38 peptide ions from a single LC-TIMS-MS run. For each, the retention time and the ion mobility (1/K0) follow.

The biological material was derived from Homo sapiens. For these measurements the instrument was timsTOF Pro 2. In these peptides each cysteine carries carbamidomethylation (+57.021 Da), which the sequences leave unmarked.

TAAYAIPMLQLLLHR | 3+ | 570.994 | 98.7 min | 0.889
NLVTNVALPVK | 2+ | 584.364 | 67.7 min | 0.922
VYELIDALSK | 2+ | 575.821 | 74.2 min | 0.942
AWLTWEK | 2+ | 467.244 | 64.4 min | 0.823
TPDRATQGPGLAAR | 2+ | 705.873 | 37.0 min | 1.050
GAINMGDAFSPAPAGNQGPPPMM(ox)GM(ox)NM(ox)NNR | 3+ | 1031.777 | 67.7 min | 1.036
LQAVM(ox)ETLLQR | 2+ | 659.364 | 58.8 min | 1.010
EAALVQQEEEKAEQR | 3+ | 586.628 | 41.6 min | 0.886
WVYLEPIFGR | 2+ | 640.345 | 88.7 min | 0.933
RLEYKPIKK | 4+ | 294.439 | 14.0 min | 0.674
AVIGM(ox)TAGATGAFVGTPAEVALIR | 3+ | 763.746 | 85.8 min | 1.031
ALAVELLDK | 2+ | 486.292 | 65.4 min | 0.847
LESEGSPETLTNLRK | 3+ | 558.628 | 47.6 min | 0.875
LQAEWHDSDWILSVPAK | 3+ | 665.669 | 79.2 min | 0.883
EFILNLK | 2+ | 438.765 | 69.0 min | 0.824
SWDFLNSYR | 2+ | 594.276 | 74.9 min | 0.938
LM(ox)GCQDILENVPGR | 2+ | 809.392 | 62.3 min | 1.071
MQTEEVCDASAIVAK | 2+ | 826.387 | 57.0 min | 1.124
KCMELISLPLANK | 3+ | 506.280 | 70.1 min | 0.829
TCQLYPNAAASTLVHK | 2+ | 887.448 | 56.7 min | 1.201
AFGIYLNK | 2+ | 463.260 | 60.2 min | 0.838
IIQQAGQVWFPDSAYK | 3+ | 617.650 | 79.1 min | 0.862
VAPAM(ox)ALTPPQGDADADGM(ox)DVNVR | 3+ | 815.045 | 66.4 min | 1.068
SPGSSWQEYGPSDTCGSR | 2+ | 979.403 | 50.7 min | 1.125
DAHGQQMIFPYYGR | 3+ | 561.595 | 64.6 min | 0.876
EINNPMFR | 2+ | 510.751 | 52.3 min | 0.870
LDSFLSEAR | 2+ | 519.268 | 57.3 min | 0.893
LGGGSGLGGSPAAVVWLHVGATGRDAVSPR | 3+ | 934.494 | 51.3 min | 1.065
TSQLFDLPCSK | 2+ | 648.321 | 64.6 min | 0.959
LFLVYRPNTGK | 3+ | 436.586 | 56.6 min | 0.804
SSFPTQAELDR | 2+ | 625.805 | 51.5 min | 0.953
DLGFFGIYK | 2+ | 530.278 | 85.4 min | 0.880
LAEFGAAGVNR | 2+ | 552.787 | 48.2 min | 0.911
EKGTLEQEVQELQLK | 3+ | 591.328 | 66.3 min | 0.838
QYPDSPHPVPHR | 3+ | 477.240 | 28.0 min | 0.858
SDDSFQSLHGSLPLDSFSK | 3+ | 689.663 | 74.8 min | 0.887
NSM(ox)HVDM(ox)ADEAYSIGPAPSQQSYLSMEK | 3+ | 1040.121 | 64.7 min | 1.055
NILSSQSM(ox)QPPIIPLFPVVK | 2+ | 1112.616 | 98.7 min | 1.241